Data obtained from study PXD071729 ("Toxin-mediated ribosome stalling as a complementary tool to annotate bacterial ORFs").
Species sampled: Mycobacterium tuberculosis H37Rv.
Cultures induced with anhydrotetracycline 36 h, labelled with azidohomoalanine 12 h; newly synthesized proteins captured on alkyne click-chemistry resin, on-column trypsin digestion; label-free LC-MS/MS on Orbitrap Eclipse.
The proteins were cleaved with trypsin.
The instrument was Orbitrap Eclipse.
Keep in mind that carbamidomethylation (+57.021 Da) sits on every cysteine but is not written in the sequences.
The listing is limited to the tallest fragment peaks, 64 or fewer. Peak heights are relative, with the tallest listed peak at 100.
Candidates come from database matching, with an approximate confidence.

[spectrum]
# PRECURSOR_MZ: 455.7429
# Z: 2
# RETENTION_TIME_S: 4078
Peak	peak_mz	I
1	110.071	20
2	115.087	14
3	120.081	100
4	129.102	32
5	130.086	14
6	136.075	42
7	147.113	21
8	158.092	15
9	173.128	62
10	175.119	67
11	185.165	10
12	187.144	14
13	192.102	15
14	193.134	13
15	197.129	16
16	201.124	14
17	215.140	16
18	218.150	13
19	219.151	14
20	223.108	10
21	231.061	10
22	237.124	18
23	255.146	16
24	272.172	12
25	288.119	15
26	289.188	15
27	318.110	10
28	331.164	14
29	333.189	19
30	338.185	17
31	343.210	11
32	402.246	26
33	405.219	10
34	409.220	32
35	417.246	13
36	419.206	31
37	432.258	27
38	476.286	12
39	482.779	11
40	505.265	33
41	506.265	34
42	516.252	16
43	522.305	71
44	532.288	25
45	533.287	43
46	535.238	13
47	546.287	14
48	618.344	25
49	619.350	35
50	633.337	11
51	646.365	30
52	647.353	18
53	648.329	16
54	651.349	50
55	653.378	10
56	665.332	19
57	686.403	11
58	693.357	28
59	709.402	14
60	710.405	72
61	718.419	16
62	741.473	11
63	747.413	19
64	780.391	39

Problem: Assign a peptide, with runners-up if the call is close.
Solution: YTLW[Trp->Kynurenin]APR
Conf.: highly likely, 90%

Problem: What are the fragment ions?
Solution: imm(Y) (136.075), y1-NH3 (158.092), y1 (175.119), a2 (237.124), y2-NH3 (255.146), y2 (272.172), y3 (343.210), y4-NH3 (516.252), y4 (533.287), y5 (646.365), y6 (747.413)

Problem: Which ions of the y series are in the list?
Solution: y1, y2, y3, y4, y5 and y6.

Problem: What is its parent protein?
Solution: Conserved protein (Rv3311, O53362), residues 18 to 24.

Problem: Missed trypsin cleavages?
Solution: No site was missed.

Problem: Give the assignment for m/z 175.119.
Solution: Identity of m/z 175.119: y1 - the last residue (R), charge 1+.